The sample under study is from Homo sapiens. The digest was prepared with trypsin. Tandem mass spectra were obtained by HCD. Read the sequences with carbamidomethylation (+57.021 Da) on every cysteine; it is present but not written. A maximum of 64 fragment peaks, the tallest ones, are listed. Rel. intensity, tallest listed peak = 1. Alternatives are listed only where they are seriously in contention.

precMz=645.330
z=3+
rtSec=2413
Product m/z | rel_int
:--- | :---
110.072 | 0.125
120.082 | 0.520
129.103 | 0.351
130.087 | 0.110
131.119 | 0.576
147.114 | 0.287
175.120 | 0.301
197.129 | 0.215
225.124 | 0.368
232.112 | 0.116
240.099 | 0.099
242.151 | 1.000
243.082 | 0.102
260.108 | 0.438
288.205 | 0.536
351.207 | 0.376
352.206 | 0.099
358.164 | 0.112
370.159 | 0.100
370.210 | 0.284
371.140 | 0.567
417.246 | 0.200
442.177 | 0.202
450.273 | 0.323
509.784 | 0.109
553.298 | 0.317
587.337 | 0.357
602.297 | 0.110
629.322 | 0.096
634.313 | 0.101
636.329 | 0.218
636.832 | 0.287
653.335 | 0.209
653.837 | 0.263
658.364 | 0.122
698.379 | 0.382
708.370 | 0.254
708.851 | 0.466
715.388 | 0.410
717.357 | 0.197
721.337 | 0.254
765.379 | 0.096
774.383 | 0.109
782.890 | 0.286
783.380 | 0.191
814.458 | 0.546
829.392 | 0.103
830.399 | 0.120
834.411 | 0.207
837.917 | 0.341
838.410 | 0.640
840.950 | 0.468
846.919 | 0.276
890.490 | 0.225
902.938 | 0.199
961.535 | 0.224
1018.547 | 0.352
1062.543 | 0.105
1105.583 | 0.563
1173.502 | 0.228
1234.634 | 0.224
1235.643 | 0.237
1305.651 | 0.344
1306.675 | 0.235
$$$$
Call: LQQMQAESGFVQHVGFK [0.99]
Mods: none; Chemical formula: C86H132N24O25S; Calculated mass: 1932.9516 Da; Intensity explained: 63%; Measured neutral mass: 1932.968 Da; Order taken from the database: L1-Q2, G15-F16
Fragment annotation: 110.072 (Imm-H), 120.082 (Imm-F), 129.103 (y1-H2O), 130.087 (y1-NH3), 147.114 (y1), 225.124 (b2-NH3), 232.112 (int. QM-CO), 242.151 (b2), 260.108 (int. QM), 351.207 (y3), 370.210 (b3), 450.273 (y4), 509.784 (y9^2), 553.298 (y10^2), 587.337 (y5), 653.335 (y12^2), 653.837 (y12^2+i), 708.370 (y13-H2O^2), 708.851 (y13-NH3^2), 715.388 (y6), 717.357 (y13^2), 774.383 (y14-NH3^2), 782.890 (y14^2), 783.380 (b14-H2O^2), 814.458 (y7), 829.392 (b7), 837.917 (y15-H2O^2), 838.410 (y15-NH3^2), 846.919 (y15^2), 961.535 (y8), 1018.547 (y9), 1105.583 (y10), 1234.634 (y11), 1235.643 (y11+i), 1305.651 (y12)